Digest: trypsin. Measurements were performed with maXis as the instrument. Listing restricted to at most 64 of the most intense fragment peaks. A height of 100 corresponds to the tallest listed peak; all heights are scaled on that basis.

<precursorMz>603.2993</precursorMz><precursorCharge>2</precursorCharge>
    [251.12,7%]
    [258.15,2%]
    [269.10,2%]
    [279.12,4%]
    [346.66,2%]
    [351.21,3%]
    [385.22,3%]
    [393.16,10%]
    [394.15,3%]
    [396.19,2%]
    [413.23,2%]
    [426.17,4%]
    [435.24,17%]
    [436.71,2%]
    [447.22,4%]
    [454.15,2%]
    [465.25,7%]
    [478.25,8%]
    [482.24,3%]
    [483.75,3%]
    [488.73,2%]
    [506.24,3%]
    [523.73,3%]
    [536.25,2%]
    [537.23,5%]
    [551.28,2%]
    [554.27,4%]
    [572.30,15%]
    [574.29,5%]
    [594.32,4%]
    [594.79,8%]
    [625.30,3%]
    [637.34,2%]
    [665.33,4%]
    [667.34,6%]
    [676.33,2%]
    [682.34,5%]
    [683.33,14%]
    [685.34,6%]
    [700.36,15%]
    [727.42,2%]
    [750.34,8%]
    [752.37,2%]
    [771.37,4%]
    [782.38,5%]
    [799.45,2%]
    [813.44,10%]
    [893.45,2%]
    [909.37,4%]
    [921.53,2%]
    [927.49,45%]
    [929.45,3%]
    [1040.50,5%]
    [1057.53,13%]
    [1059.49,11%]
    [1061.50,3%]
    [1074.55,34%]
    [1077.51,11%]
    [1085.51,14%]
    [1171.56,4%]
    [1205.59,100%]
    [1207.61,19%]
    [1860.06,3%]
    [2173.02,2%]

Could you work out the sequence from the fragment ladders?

Since the precursor at m/z 603.2993 has charge 2+, its neutral mass is 1204.584 Da.

y fragments, read from the C-terminus, starting with one water and one proton (19.018):
y? 435.24: +416.22 = a gap, left open
y? 572.30: +137.06 = H
y? 700.36: +128.06 = Q
y? 813.44: +113.08 = L/I
y? 927.49: +114.05 = N
y? 1074.55: +147.06 = F
Going from the last y ion to the whole peptide (MH+): 131.04 = M

b series read N-terminus first; origin at a proton (1.007):
b2 279.12: +278.11 = a mass that would fit F + M
b3 393.16: +114.04 = N
b4 506.24: +113.08 = L/I
b6 771.37: +265.13 = a mass that would fit H + Q
b8 1059.49: +288.12 = a mass that would fit C(+57.02) + K
Mass difference, last b ion to MH+ minus H2O: 128.09 = K

Partial sequence: MFNLQH<gap 288.12>K. Read L as L or I.

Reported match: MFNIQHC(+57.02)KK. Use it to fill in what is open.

C(+57.02)K weighs 288.126, for the gap of 288.12.
Peptide mass: 1204.585 Da (calculated).

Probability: 99%
Peak labels:
y3	435.24
y4	572.30
y5	700.36
y6	813.44
y7	927.49
y8	1074.55
b2	279.12
b3	393.16
b4	506.24
b6	771.37
b8	1059.49
y5-NH3	683.33
y8-NH3	1057.53
a2	251.12
a4	478.25
parent-NH3++	594.79
parent	1205.59